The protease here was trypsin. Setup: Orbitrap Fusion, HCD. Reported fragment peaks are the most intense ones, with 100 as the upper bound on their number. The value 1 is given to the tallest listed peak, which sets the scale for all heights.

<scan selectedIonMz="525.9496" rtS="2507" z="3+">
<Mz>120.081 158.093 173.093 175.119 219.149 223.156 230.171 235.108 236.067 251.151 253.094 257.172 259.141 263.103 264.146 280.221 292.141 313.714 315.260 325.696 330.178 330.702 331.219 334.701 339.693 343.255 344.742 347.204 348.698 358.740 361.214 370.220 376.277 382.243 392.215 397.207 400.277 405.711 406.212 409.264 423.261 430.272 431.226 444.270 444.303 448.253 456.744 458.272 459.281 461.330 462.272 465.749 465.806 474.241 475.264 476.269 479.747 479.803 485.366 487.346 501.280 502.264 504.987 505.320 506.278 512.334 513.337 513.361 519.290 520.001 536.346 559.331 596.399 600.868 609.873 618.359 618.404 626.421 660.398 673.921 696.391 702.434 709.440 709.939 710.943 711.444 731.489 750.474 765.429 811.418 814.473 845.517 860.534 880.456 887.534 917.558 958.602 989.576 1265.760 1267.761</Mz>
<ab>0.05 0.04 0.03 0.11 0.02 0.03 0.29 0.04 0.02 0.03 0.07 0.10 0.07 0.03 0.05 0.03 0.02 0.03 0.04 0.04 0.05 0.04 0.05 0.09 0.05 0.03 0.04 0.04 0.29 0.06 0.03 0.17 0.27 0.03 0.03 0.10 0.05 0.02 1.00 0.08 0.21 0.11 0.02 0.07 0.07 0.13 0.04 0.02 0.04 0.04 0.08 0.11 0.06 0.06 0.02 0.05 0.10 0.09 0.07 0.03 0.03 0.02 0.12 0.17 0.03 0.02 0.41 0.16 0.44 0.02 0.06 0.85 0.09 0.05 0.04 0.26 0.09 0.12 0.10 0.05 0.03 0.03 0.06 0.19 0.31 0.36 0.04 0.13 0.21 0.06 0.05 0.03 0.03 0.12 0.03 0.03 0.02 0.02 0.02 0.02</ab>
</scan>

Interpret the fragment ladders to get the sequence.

Precursor neutral mass is 1574.827 Da (m/z 525.9496, charge state 3+).

Start at 19.018 (water plus a proton) and follow the y series from the C-terminus:
y1 175.119: +156.101 = R
y3 347.204: +172.085 = perhaps A + T (order unknown)
y4 448.253: +101.049 = T
y5 519.290: +71.037 = A
y6 618.359: +99.069 = V
y7 765.429: +147.070 = F
y8 880.456: +115.027 = D
Difference between MH+ and the last y ion: 695.38 = an unresolved gap

b series, N-terminal end first, starting from the mass of a proton (1.007):
b1 331.219: +330.212 = T with the terminal +229.16
b2 444.303: +113.084 = L/I
b3 559.331: +115.028 = D
b4 696.391: +137.060 = H
b5 811.418: +115.027 = D

Sequence with mass gaps: (+229.16)-TLDHDFVAT(172.085 Da)R. Read L as L or I.

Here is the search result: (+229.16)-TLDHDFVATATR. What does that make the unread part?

AT weighs 172.085, for the gap of 172.085.
Whole peptide: calculated 1574.826 Da, measured 1574.827.

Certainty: 0.99
What each peak is:
120.081: immonium F
158.093: y1-NH3
173.093: internal AT
175.119: y1
230.171: intact tag
235.108: internal DF-CO
253.094: internal DH
259.141: y2-NH3
263.103: internal DF
330.178: y3-NH3
331.219: b1
339.693: b4-H2O++
347.204: y3
348.698: b4++
397.207: b5-H2O++
406.212: b5++
431.226: y4-NH3
444.303: b2
448.253: y4
479.747: b6++
501.280: y5-H2O
502.264: y5-NH3
519.290: y5
559.331: b3
618.359: y6
696.391: b4
765.429: y7
811.418: b5
880.456: y8
Looks chimeric with: (+229.16)-IGIM(+15.99)PGHIHK(+229.16) (3+, m/z 526.32): y1 376.277, b2 400.277, y2 513.337, b3 513.361, y3 626.421, b4 660.398, b6 814.473, y6 917.558